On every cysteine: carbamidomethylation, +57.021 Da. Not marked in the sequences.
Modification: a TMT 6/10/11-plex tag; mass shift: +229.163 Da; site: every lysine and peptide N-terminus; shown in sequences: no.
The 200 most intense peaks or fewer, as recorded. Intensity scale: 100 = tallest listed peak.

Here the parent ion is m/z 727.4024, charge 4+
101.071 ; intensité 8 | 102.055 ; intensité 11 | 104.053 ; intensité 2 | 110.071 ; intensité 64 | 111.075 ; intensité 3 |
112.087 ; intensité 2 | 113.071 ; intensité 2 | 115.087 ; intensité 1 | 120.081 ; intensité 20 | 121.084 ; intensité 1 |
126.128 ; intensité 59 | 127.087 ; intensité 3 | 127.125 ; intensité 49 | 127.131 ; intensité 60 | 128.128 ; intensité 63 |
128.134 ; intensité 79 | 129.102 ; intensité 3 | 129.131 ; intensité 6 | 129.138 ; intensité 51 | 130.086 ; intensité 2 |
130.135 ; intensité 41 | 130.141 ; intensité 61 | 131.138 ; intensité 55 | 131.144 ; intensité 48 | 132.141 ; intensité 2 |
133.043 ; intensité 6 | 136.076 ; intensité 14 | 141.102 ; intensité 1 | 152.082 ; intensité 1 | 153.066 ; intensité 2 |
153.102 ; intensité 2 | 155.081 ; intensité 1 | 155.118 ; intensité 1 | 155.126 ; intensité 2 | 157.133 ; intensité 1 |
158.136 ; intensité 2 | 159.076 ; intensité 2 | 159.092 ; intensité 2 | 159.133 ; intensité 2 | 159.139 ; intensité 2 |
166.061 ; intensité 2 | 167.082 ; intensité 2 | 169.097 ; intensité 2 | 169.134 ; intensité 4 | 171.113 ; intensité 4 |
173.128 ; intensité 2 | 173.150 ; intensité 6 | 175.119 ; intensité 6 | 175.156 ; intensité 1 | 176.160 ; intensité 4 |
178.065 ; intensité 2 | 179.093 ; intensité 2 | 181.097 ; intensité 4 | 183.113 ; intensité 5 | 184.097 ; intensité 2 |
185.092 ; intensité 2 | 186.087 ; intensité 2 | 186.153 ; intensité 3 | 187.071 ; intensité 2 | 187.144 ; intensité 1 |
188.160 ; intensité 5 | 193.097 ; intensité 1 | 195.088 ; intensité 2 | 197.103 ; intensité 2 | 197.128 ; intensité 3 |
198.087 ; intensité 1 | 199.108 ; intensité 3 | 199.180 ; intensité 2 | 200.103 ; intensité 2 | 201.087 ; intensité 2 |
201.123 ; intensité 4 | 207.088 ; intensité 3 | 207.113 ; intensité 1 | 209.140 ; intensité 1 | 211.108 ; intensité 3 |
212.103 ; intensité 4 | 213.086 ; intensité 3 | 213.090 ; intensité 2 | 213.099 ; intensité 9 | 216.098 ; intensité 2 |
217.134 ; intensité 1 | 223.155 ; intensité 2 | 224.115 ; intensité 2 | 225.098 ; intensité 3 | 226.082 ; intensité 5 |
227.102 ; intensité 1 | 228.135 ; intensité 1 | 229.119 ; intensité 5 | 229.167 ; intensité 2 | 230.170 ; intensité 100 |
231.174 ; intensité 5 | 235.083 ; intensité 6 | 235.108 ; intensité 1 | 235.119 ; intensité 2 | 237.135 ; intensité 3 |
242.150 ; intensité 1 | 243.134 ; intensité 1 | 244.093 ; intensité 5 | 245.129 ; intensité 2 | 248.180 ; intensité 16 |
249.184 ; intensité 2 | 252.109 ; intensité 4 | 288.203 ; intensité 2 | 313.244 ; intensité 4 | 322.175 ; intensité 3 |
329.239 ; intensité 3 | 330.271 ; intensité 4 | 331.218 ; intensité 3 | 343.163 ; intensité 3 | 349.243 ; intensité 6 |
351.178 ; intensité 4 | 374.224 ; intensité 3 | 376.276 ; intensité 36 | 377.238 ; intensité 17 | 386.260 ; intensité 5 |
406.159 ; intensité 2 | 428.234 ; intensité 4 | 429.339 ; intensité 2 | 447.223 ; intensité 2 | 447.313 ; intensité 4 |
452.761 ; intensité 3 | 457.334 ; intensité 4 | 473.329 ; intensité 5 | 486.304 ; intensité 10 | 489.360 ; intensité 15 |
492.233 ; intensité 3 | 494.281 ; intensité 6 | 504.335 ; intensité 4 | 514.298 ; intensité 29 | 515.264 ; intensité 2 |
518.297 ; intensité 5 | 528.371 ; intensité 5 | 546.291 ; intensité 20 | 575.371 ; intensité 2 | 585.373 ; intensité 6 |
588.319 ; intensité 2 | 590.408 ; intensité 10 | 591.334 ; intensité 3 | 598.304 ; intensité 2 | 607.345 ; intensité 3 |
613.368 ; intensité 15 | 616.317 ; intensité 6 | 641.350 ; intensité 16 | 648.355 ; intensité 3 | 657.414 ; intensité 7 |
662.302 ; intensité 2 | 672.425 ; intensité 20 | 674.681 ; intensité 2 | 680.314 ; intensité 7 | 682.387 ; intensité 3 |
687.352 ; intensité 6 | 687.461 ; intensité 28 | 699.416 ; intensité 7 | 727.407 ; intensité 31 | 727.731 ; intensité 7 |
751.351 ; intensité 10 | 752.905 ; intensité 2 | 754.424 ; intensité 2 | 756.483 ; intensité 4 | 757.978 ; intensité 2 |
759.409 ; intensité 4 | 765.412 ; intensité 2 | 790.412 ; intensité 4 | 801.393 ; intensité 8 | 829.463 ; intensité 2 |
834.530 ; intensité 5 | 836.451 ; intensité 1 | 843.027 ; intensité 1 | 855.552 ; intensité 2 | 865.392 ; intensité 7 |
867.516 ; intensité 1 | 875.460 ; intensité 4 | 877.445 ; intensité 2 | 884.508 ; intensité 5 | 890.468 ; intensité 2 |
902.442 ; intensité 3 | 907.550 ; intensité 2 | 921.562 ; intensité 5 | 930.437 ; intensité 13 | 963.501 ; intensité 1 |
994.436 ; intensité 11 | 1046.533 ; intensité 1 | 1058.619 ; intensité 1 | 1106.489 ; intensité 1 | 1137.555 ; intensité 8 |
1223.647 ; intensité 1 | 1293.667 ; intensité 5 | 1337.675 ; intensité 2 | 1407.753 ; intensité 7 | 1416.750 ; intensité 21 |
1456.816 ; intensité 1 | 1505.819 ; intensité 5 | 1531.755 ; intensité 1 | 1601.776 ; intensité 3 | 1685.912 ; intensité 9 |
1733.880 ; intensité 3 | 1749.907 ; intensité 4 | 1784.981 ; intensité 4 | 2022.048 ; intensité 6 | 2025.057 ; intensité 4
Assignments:
376.276,y1 +K
489.360,y2 +L
590.408,y3 +T
687.461,y4 +P
834.530,y5 +F
921.562,y6 +S
1058.619,y7 +H
757.978,y9^2 +KV
843.027,y11^2 +AV
907.550,y12^2 +E
492.233,b2 +M(ox)D
680.314,b4 +ST
751.351,b5 +A
865.392,b6 +N
994.436,b7 +E
1749.907,b12
875.460,b12^2
428.234,b2-CH4SO
515.264,b3-CH4SO
616.317,b4-CH4SO
662.302,b4-H2O
687.352,b5-CH4SO
801.393,b6-CH4SO
930.437,b7-CH4SO
1685.912,b12-CH4SO
1784.981,b13-CH4SO
727.407,parent^4
343.163,internal NEV
528.371,internal AVK
657.414,internal EAVK
102.055,imm. E
104.053,imm. M
110.071,imm. H
120.081,imm. F
230.170,whole tag
126.128,tag reporter
127.125,tag reporter
127.131,tag reporter
128.128,tag reporter
128.134,tag reporter
129.131,tag reporter
129.138,tag reporter
130.135,tag reporter
130.141,tag reporter
131.138,tag reporter
131.144,tag reporter
111.075,imm. H isotope
121.084,imm. F isotope
132.141,tag reporter isotope
231.174,whole tag isotope
Candidates, best first: {"M(ox)DSTANEVEAVKVHSFPTLK": "high"}
Chemical formula: C120[13C]12H215N28[15N]3O39S
Calculated mass: 2905.5828 Da
Mass error: -0.8 ppm
Bonds covered: 16 of 19
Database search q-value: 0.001
From protein: Protein disulfide-isomerase (P4HB, P07237)
Position in protein: 425-444

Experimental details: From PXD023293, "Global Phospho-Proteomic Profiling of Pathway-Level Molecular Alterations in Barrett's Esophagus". Sample origin: Homo sapiens. The sample: material: esophageal biopsy; multiplexed: Barrett's esophagus, paired adjacent normal and non-Barrett's control biopsies. Cleavage enzyme: trypsin. Acquisition was done on Q Exactive HF-X. Where isotope peaks gave a fragment's charge, it was converted to its singly charged m/z.